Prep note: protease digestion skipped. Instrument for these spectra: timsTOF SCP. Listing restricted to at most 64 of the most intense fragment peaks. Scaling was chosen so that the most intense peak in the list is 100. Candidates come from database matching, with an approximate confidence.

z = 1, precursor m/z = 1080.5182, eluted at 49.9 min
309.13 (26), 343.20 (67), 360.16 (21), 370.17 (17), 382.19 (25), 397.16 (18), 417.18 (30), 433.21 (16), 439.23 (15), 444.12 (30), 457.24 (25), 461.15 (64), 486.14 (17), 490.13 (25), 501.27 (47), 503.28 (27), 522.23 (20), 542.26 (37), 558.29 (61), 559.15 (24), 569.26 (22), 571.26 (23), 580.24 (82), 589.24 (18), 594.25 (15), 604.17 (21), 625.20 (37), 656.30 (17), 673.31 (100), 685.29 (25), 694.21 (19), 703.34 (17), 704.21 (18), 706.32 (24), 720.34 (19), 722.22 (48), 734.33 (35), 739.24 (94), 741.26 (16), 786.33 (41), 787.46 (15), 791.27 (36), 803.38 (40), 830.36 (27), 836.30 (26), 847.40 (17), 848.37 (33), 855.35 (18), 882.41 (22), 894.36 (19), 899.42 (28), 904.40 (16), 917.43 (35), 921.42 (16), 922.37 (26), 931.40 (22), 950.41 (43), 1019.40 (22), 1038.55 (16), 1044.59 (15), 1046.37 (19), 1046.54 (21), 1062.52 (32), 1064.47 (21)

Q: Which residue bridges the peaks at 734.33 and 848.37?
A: Gap of 114.04 observed, consistent with residue mass 114.04 for asparagine (N).

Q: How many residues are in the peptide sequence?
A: Length: 10 residues.

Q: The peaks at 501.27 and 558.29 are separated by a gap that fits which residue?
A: Between the peaks lies a gap of 57.02, matching glycine (G), for which the residue mass is 57.02.

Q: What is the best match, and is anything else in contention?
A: YPFDGPGNTL (high, 99%)

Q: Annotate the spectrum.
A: 673.31 -> y7 | 580.24 -> b5 | 558.29 -> y6 | 501.27 -> y5 | 803.38 -> y8-NH3 | 917.43 -> y9 | 734.33 -> b7 | 848.37 -> b8 | 417.18 -> internal PFDG | 899.42 -> y9-H2O | 830.36 -> b8-H2O | 706.32 -> a7 | 571.26 -> internal PFDGPG | 931.40 -> b9-H2O | 360.16 -> internal PFD | 656.30 -> y7-NH3 | 370.17 -> internal PGNT

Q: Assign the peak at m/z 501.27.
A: The annotation at m/z 501.27 is y5, which stands for the last 5 residues (PGNTL), charge 1+.